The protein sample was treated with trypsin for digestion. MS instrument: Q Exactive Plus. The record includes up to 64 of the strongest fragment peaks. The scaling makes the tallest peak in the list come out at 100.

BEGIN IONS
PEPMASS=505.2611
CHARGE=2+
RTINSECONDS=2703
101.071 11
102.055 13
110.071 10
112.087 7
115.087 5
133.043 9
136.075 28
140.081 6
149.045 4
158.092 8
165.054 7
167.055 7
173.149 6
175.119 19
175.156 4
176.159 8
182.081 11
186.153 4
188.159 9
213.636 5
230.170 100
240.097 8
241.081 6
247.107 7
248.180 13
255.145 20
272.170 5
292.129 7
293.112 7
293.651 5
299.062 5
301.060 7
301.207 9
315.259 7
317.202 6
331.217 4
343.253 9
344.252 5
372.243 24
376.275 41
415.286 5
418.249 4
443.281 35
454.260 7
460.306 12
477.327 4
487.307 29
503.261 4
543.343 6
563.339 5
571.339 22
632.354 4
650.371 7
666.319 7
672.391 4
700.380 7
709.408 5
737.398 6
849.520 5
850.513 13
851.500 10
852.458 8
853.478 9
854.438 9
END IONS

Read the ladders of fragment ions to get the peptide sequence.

At charge 2+, a precursor m/z of 505.2611 gives a neutral mass of 1008.508 Da.

b series, N-terminal end first, starting from the mass of a proton (1.007):
b1 301.207: +300.200 = A with the terminal +229.16
b2 372.243: +71.036 = A
b3 443.281: +71.038 = A
b4 571.339: +128.058 = Q
b5 700.380: +129.041 = E
Last b ion to MH+ minus water: 291.12 = a gap consistent with Q + Y

The steps fix [TMT6plex]-AAAQE[gap 291.12], where a mass stands for residues that they leave open.

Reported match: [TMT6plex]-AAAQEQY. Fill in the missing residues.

QY accounts for the 291.12 gap (calc. 291.122).
Its calculated mass is 1008.508 Da, and the precursor gives 1008.508.

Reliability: 98%
Explained peaks:
immonium Q 101.071
immonium E 102.055
immonium Y 136.075
y1 182.081
cleaved tag 230.170
y2-H2O 292.129
y2-NH3 293.112
b1 301.207
a2 344.252
b2 372.243
a3 415.286
b3 443.281
a4 543.343
b4 571.339
a5 672.391
b5 700.380